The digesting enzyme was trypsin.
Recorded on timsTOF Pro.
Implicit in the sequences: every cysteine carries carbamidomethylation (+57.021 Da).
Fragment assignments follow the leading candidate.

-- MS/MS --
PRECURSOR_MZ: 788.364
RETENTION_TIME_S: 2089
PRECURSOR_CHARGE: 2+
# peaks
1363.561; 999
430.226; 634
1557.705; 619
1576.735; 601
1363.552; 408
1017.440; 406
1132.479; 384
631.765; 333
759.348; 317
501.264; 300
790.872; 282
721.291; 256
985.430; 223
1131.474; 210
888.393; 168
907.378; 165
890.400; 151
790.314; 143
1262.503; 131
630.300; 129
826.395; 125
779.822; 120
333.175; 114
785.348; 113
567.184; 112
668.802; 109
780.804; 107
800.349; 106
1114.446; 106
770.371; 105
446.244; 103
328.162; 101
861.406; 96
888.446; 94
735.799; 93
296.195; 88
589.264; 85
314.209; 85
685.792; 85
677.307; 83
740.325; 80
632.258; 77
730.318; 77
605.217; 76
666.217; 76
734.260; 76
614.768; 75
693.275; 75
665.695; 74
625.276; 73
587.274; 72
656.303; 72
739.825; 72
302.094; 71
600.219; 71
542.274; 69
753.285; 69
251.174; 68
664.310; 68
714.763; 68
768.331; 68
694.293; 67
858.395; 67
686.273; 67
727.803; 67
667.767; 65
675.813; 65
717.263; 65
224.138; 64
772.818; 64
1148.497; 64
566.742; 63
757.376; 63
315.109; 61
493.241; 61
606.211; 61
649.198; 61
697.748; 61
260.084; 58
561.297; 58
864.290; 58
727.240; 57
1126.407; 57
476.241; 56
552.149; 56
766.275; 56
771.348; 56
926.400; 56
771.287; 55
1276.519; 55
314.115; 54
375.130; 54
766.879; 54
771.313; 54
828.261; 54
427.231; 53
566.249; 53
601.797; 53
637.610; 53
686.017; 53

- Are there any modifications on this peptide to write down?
  No, none to report.

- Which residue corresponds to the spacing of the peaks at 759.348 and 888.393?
  The distance between the peaks is 129.045, which fits the residue mass of glutamate (E), 129.043.

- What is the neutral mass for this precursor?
  The neutral mass is 1574.713 Da, from (m/z − 1.00728) × 2.

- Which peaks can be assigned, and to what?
  y3 +EGK = 333.175; y4 +P = 430.226; y5 +A = 501.264; y6 +E = 630.300; y7 +E = 759.348; y8 +E = 888.393; y9 +E = 1017.440; y10 +N = 1131.474; y10^2 = 566.249; y11 +M = 1262.503; y11^2 = 631.765; y12 +T = 1363.561; b3 +VIT = 314.209; y10-17 = 1114.446; y13-17^2 = 730.318; b3-18 = 296.195; b4-18 = 427.231; b7-17 = 800.349; int MNE = 375.130

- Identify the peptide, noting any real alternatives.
  VITMNEEEEAPEGK (high, 99%)